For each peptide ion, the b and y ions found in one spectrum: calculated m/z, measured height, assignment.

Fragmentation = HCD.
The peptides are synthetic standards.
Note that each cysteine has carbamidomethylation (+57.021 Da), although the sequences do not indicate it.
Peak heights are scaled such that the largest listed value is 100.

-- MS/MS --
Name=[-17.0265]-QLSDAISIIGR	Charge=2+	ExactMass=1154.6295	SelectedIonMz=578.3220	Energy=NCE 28
[175.1190,3] = y1
[225.1234,6] = b2
[232.1404,21] = y2
[312.1554,4] = b3
[345.2245,23] = y3
[427.1823,50] = b4
[458.3085,14] = y4
[498.2195,54] = b5
[545.3406,100] = y5
[611.3035,8] = b6
[658.4246,36] = y6
[698.3356,3] = b7
[729.4617,12] = y7
[844.4887,5] = y8
[931.5208,2] = y9

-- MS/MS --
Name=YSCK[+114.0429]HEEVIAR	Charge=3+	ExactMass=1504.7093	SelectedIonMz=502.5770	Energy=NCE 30
[175.1190,6] = y1
[246.1561,7] = y2
[251.1026,8] = b2
[359.2401,12] = y3
[395.6687,3] = b5++
[427.2299,9] = y7++
[458.3085,12] = y4
[460.1900,2] = b6++
[524.7113,1] = b7++
[548.2989,14] = y8++
[587.3511,16] = y5
[628.3142,35] = y9++
[671.8303,100] = y10++
[716.3937,20] = y6
[790.3301,1] = b5
[853.4526,20] = y7
[1095.5906,1] = y8

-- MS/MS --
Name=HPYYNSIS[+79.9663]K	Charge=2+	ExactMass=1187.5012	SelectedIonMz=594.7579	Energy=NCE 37
[147.1128,27] = y1
[235.1190,100] = b2
[398.1823,6] = b3
[762.3206,6] = b6

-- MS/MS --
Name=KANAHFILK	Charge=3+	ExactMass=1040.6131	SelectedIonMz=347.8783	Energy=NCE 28
[147.1128,100] = y1
[260.1969,68] = y2
[261.6428,20] = b5++
[314.1823,6] = b3
[329.2078,17] = y5++
[335.1770,28] = b6++
[364.7263,14] = y6++
[373.2809,26] = y3
[385.2194,9] = b4
[421.7478,23] = y7++
[457.2664,49] = y8++
[520.3494,45] = y4
[522.2783,48] = b5
[657.4083,18] = y5
[669.3467,28] = b6
[728.4454,20] = y6
[782.4308,9] = b7
[842.4883,6] = y7

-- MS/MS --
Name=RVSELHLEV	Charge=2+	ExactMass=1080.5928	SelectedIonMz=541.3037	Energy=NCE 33
[247.1288,2] = y2
[360.2129,2] = y3
[361.7008,100] = b6++
[418.2429,22] = b7++
[472.2514,14] = b4
[482.7642,32] = b8++
[497.2718,3] = y4
[585.3355,65] = b5
[722.3944,41] = b6
[835.4785,4] = b7

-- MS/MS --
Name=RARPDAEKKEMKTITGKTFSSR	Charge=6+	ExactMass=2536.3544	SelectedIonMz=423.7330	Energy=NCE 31
[175.1190,43] = y1
[192.6269,8] = b3++
[248.6293,4] = y4++
[262.1510,19] = y2
[298.6668,77] = b5++
[334.1854,12] = b6++
[349.1830,96] = y3
[351.5368,32] = b9+++
[363.2007,14] = y6++
[384.2466,3] = b3
[391.7114,28] = y7++
[394.5510,17] = b10+++
[398.7067,60] = b7++
[409.2348,4] = y11+++
[438.2312,19] = b11+++
[442.2352,100] = y8++
[462.7541,52] = b8++
[480.9295,80] = b12+++
[495.9292,3] = y13+++
[496.2514,73] = y4
[498.7773,18] = y9++
[514.6121,27] = b13+++
[526.8016,17] = b9++
[538.6275,4] = y14+++
[549.3011,7] = y10++
[552.3068,6] = b14+++
[585.9893,3] = b15+++
[591.3229,12] = b10++
[596.3263,5] = b5
[597.2991,84] = y5
[604.9965,5] = b16+++
[613.3486,4] = y11++
[656.8431,12] = b11++
[686.3614,3] = y18+++
[725.3940,5] = y6
[782.4155,13] = y7
[883.4632,11] = y8

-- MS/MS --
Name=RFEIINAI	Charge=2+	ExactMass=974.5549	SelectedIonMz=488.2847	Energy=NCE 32
[132.1019,47] = y1
[203.1390,25] = y2
[422.7374,11] = b7++
[433.2194,29] = b3
[546.3035,100] = b4
[659.3875,61] = b5
[773.4304,86] = b6
[844.4676,34] = b7

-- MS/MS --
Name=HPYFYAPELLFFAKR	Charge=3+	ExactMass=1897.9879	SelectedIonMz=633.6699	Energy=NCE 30
[175.1190,15] = y1
[235.1190,38] = b2
[261.1634,7] = y4++
[303.2139,4] = y2
[334.6976,18] = y5++
[374.2510,16] = y3
[390.1792,4] = b6++
[391.2396,13] = y6++
[398.1823,1] = b3
[438.7056,5] = b7++
[447.7816,9] = y7++
[503.2269,6] = b8++
[521.3195,50] = y4
[545.2507,9] = b4
[559.7689,4] = b9++
[560.8293,38] = y9++
[596.3478,9] = y10++
[616.3110,3] = b10++
[668.3879,100] = y5
[677.8795,5] = y11++
[708.3140,12] = b5
[751.4138,13] = y12++
[779.3511,46] = b6
[781.4719,52] = y6
[832.9454,8] = y13++
[881.4718,12] = y14++
[894.5560,22] = y7
[1005.4465,40] = b8
[1023.5986,9] = y8
[1118.5305,22] = b9
[1120.6514,32] = y9
[1191.6885,7] = y10
[1231.6146,7] = b10
[1354.7518,4] = y11